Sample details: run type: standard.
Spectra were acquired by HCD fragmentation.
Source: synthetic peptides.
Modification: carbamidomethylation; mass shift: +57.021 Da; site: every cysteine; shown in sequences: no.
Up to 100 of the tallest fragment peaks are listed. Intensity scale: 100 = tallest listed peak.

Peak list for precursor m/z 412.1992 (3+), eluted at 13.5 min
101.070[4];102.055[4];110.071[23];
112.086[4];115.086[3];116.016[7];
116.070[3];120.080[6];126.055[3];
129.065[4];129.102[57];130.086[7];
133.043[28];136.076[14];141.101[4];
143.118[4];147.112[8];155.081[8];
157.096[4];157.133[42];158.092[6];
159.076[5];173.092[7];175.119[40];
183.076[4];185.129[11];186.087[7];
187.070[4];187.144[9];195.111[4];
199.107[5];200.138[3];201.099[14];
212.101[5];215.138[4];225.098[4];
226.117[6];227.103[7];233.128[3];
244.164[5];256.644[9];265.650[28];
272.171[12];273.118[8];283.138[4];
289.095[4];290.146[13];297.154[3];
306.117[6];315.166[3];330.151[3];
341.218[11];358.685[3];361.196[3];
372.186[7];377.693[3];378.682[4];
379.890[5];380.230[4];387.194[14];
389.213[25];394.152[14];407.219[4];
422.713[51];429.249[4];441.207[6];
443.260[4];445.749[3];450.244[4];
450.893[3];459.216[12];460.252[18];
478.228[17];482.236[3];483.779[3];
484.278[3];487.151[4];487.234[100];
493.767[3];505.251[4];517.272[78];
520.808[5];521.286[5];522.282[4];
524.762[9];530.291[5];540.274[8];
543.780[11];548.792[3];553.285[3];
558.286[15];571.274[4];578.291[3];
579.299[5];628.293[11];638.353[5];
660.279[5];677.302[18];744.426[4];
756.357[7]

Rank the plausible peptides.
{"GEKGSVCGAVDR": "99%"}

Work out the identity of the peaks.
175.12 → y1
290.15 → y2
389.21 → y3
195.11 → y3++
460.25 → y4
517.27 → y5
677.30 → y6
524.76 → y10++
187.07 → b2
315.17 → b3
372.19 → b4
459.22 → b5
558.29 → b6
158.09 → y1-NH3
273.12 → y2-NH3
660.28 → y6-NH3
330.15 → y6-H2O++
297.15 → b3-H2O
441.21 → b5-H2O
540.27 → b6-H2O
159.08 → a2
530.29 → a6
289.10 → internal CGA
102.06 → immonium E
112.09 → immonium R-NH3
133.04 → immonium C(cam)